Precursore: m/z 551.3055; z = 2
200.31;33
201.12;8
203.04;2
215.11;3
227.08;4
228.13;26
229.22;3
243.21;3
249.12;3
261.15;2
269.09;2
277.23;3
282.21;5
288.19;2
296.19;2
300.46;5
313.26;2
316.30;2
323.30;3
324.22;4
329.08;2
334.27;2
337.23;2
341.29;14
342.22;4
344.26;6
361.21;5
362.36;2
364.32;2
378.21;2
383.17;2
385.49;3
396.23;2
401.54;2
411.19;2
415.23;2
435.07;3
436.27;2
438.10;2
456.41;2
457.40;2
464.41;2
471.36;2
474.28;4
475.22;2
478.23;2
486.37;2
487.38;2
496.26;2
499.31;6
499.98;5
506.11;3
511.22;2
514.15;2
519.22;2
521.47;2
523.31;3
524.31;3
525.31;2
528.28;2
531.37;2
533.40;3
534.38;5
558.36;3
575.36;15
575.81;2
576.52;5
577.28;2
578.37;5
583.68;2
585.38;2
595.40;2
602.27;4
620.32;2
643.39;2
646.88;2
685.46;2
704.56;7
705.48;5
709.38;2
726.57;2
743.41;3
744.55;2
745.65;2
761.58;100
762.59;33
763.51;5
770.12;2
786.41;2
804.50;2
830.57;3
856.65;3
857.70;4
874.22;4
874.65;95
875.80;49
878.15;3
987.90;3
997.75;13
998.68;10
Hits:
1. NLLGETIWR | firm
PTMs: none | Elemental formula: C50H80N14O14 | Monoisotopic mass: 1100.5978 Da | Error: -1.3 ppm | Cleavages seen: 6 of 8 | Peptide ends: one end was not made by the enzyme
Matched peaks: a2 (200.31); b2 (228.13); b3-H2O (323.30); b3-NH3 (324.22); b3 (341.29); y2 (361.21); y3 (474.28); y4-NH3 (558.36); y4 (575.36); y5 (704.56); y6-H2O (743.41); y6-H2O M+1 (744.55); y6 (761.58); y6 M+1 (762.59); y7 (874.65); y7 M+1 (875.80)

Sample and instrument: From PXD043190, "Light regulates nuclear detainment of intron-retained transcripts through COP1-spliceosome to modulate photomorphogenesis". Taxon: Arabidopsis thaliana. Recorded for this sample: genotype: DCS4 overexpression (Flag tag); treatment: immunoprecipitation bait DCS4 (Flag tag). Proteins were digested with trypsin. MS2 spectra: HCD, acquired on Orbitrap Fusion. Fragments were measured at unit resolution, so match them within 0.5 m/z.